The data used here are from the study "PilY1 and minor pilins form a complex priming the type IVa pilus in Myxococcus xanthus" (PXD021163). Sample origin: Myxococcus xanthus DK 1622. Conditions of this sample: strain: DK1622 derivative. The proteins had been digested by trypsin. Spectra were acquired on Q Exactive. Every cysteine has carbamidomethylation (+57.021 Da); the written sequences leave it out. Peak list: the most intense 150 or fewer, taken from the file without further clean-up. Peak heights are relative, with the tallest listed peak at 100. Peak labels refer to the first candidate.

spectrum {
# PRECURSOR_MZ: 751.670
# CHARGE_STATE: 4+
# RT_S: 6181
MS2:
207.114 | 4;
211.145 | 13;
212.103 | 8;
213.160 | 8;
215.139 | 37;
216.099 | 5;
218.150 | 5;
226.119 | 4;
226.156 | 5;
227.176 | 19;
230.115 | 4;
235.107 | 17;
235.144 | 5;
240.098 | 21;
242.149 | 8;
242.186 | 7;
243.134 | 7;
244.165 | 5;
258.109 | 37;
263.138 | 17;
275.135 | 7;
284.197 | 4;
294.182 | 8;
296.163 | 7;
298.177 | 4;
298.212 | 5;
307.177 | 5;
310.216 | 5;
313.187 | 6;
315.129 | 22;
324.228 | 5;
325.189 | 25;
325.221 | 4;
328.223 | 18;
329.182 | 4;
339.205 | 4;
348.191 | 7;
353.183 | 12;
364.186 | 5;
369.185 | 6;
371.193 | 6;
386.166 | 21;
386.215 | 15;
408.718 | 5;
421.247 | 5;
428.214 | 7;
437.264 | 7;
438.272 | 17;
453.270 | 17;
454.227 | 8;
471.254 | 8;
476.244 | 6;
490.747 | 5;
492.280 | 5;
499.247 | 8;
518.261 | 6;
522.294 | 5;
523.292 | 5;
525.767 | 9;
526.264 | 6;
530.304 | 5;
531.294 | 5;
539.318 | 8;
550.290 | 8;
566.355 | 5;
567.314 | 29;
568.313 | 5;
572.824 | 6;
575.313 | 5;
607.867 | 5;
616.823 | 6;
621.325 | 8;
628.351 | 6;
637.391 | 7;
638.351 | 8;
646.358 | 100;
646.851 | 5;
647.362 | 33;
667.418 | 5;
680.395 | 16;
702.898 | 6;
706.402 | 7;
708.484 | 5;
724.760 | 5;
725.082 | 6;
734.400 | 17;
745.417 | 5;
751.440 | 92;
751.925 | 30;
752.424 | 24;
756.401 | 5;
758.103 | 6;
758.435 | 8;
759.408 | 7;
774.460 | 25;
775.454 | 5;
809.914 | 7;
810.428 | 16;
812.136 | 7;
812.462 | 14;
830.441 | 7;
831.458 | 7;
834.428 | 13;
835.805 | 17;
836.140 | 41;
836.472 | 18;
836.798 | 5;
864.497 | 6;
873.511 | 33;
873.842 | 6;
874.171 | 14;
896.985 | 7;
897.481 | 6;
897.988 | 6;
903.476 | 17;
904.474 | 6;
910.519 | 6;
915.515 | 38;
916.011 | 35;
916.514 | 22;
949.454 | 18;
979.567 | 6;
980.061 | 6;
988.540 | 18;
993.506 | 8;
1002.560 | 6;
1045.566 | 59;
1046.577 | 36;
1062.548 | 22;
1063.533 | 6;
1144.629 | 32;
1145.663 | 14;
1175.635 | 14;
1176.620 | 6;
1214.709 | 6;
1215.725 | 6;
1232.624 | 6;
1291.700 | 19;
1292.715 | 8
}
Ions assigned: 218.150 = y2 | 646.358 = y6 | 774.460 = y7 | 873.511 = y8 | 437.264 = y8²⁺ | 988.540 = y9 | 1045.566 = y10 | 523.292 = y10²⁺ | 1144.629 = y11 | 572.824 = y11²⁺ | 1291.700 = y12 | 702.898 = y13²⁺ | 810.428 = y15²⁺ | 915.515 = y17²⁺ | 979.567 = y18²⁺ | 724.760 = y20³⁺ | 812.136 = y22³⁺ | 835.805 = y23³⁺ | 258.109 = b3 | 386.166 = b4 | 499.247 = b5 | 348.191 = y3-NH3 | 531.294 = y5-H2O | 628.351 = y6-H2O | 240.098 = b3-H2O | 230.115 = a3 | 471.254 = a5 | 298.177 = int. PIS | 313.187 = int. QLA | 315.129 = int. GEQ | 325.221 = int. VKP | 329.182 = int. ISQ | 353.183 = int. EQL-H2O | 364.186 = int. YVT | 371.193 = int. EQL | 428.214 = int. GEQL | 539.318 = int. PISQL | 647.362 = y6 13C | 836.140 = y23³⁺ 13C | 836.472 = y23³⁺ 13C2 | 916.011 = y17²⁺ 13C | 916.514 = y17²⁺ 13C2 | 980.061 = y18²⁺ 13C | 1046.577 = y10 13C
Shortlist: {"AGEQLAYVTLKPISQLFVGDVKPPSFAK": 0.99}
Modifications: none
Elemental formula: C141H223N33O39
Monoisotopic mass: 3002.6481 Da
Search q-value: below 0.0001
Source protein: Uncharacterized protein (MXAN_0790, Q1DE70)
Position in protein: 95-122
Observed mass: 3002.651 Da
Order not fixed by the main ion series: A1-E3, Y7-V8, T9-L10, P12-I13, S14-Q15, P23-F26, A27-K28